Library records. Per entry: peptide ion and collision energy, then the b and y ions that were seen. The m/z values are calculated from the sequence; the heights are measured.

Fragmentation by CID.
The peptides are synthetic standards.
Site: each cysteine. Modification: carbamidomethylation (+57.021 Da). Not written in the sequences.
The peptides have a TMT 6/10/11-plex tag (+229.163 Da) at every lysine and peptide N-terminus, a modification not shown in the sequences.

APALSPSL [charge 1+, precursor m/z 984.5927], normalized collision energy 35
[301.207, 80] b1
[316.187, 50] y3
[398.260, 30] b2
[403.219, 40] y4
[469.297, 190] b3
[582.381, 470] b4
[669.413, 999] b5
[684.393, 529] y7
[853.498, 110] b7

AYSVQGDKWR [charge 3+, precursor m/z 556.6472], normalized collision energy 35
[175.119, 81] y1
[301.207, 97] b1
[359.732, 999] y3^2
[361.198, 113] y2
[417.245, 48] y4^2
[445.756, 48] y5^2
[464.271, 113] b2
[509.785, 32] y6^2
[602.835, 97] y8^2
[650.371, 177] b4
[654.372, 451] b8^2
[684.367, 258] y9^2
[718.456, 97] y3
[747.411, 403] b9^2
[778.430, 64] b5
[835.451, 16] b6
[890.505, 48] y5
[950.478, 419] b7
[1018.563, 16] y6

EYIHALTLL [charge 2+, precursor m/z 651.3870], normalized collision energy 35
[386.713, 500] b4^2
[422.232, 999] b5^2
[478.774, 500] b6^2
[522.276, 45] b2
[529.298, 818] b7^2
[530.355, 863] y5
[585.840, 681] b8^2
[635.360, 182] b3
[772.419, 227] b4
[843.456, 182] b5
[956.540, 182] b6

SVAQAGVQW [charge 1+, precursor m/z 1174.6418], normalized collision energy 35
[416.271, 100] b2
[487.308, 150] b3
[615.366, 410] b4
[686.403, 370] b5
[688.341, 20] y6
[743.425, 539] b6
[759.378, 10] y7
[842.493, 899] b7
[858.447, 10] y8
[970.552, 999] b8

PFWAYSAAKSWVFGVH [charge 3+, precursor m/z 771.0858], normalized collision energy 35
[230.121, 30] y4^2
[312.167, 30] y3
[459.235, 70] y4
[474.291, 20] b2
[558.303, 40] y5
[594.840, 10] y8^2
[630.359, 20] y9^2
[660.371, 50] b3
[665.877, 50] y10^2
[709.393, 50] y11^2
[731.408, 110] b4
[740.921, 300] b9^2
[744.383, 220] y6
[784.437, 80] b10^2
[790.925, 20] y12^2
[826.443, 20] y13^2
[831.415, 30] y7
[877.477, 270] b11^2
[894.471, 50] b5
[919.483, 30] y14^2
[927.011, 549] b12^2
[981.503, 20] b6
[993.017, 10] y15^2
[1000.545, 260] b13^2
[1029.056, 679] b14^2
[1052.540, 20] b7
[1078.590, 999] b15^2
[1123.577, 10] b8
[1188.673, 10] y8